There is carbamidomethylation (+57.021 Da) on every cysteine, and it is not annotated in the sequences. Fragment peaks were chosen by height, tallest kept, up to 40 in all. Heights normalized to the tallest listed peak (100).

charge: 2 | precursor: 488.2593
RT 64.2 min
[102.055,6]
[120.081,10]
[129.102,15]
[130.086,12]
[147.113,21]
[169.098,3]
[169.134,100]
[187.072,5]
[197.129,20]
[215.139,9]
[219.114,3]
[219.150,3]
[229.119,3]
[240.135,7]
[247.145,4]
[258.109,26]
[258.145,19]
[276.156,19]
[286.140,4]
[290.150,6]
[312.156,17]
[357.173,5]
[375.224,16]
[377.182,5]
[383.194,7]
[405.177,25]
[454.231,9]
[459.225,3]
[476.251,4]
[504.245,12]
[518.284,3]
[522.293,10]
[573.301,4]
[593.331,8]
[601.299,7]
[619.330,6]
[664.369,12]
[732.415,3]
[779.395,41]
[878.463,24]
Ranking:
1. PVDAAFVEK (0.99)
Modified residues: none; Error: -3.3 ppm; Cleavages seen: 8 of 8; Specificity: one end was not made by the enzyme; Stretches of unproven order: none
Fragment matches:
- 147.113: y1 +K
- 276.156: y2 +E
- 375.224: y3 +V
- 522.293: y4 +F
- 593.331: y5 +A
- 664.369: y6 +A
- 779.395: y7 +D
- 878.463: y8 +V
- 197.129: b2 +PV
- 312.156: b3 +D
- 383.194: b4 +A
- 454.231: b5 +A
- 601.299: b6 +F
- 129.102: y1-H2O
- 130.086: y1-NH3
- 258.145: y2-H2O
- 169.134: a2
- 573.301: a6
- 187.072: int(DA)
- 219.114: int(AF)
- 219.150: int(FV-CO)
- 229.119: int(VE)
- 247.145: int(FV)
- 258.109: int(DAA)
- 286.140: int(VDA)
- 290.150: int(AAF)
- 405.177: int(DAAF)
- 102.055: immonium E
- 120.081: immonium F

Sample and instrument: organism=Bombyx mori. Sample conditions: material: whole animal; time: pupa, day 3 post-pupation; stage: pupa. Proteins were proteolysed with trypsin. The measurements used Orbitrap Exploris 480 as the mass spectrometer and HCD for fragmentation.